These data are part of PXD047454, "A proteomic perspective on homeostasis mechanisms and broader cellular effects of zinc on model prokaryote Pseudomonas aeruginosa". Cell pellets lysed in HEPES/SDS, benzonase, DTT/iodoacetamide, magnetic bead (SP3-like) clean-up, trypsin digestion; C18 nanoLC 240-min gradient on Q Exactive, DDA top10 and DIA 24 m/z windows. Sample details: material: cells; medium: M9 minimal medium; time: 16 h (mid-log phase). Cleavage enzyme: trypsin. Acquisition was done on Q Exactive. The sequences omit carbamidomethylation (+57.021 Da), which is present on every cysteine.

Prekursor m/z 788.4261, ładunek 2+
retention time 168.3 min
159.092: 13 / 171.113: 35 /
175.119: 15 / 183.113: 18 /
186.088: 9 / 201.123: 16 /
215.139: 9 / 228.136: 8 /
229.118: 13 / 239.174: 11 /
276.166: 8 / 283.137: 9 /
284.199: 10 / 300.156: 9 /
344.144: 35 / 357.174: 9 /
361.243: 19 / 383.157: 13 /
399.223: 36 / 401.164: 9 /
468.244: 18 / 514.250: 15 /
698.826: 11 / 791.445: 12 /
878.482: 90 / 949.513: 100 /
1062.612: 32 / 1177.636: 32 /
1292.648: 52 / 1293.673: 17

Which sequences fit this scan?
LGLDDLASTSLETLK (0.99)

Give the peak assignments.
m/z 361.243: y3
m/z 791.445: y7
m/z 878.482: y8
m/z 949.513: y9
m/z 1062.612: y10
m/z 1177.636: y11
m/z 1292.648: y12
m/z 171.113: b2
m/z 284.199: b3
m/z 399.223: b4
m/z 514.250: b5
m/z 183.113: SL-H2O internal
m/z 201.123: SL internal
m/z 215.139: TL internal
m/z 229.118: LD internal
m/z 300.156: DLA internal
m/z 344.144: LDD internal
m/z 401.164: GLDD internal

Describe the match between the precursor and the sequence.
The error is -1.7 ppm, given a calculated m/z of 788.4274.